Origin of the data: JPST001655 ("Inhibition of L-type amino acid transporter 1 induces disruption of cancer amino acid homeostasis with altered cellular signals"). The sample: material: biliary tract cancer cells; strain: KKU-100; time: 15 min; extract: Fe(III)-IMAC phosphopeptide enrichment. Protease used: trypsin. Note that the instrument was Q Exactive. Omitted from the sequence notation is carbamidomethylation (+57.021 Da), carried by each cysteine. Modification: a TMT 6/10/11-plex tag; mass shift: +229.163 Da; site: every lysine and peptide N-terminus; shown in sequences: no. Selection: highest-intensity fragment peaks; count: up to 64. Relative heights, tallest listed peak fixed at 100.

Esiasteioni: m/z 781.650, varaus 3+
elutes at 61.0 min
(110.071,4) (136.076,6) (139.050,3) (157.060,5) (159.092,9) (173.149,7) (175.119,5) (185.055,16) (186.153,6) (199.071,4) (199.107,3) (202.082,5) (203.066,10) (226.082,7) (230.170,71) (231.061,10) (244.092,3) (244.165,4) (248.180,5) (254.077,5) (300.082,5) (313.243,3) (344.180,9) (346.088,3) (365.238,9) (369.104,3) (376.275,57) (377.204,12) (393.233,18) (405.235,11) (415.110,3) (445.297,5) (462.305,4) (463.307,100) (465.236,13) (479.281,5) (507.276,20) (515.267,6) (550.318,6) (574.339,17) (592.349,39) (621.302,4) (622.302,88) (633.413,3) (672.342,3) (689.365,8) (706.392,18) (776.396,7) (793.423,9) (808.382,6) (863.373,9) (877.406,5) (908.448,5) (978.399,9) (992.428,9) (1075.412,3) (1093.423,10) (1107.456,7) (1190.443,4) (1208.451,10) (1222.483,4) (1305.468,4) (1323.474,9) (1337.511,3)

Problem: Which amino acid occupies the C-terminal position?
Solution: Lysine, K.

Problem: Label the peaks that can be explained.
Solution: 376.275: y1 | 463.307: y2 | 592.349: y3 | 706.392: y4 | 793.423: y5 | 908.448: y6 | 393.233: b1 | 507.276: b2 | 622.302: b3 | 808.382: b4 | 445.297: y2-H2O | 574.339: y3-H2O | 689.365: y4-NH3 | 776.396: y5-NH3 | 877.406: b5-H3PO4 | 992.428: b6-H3PO4 | 1107.456: b7-H3PO4 | 1222.483: b8-H3PO4 | 1337.511: b9-H3PO4 | 365.238: a1 | 479.281: a2 | 185.055: int DS-H2O | 202.082: int SN | 203.066: int DS | 226.082: int NE-H2O | 231.061: int DD | 244.092: int NE | 346.088: int DDD | 136.076: immonium Y | 159.092: immonium W | 230.170: cleaved tag

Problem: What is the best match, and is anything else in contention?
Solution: YNDWS(ph)DDDDDSNESK
Estimated probability: 99%

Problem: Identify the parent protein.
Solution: Armadillo repeat-containing X-linked protein 3 (ARMCX3, Q9UH62), residues 57 to 71.

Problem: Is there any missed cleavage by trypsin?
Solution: Count: 0.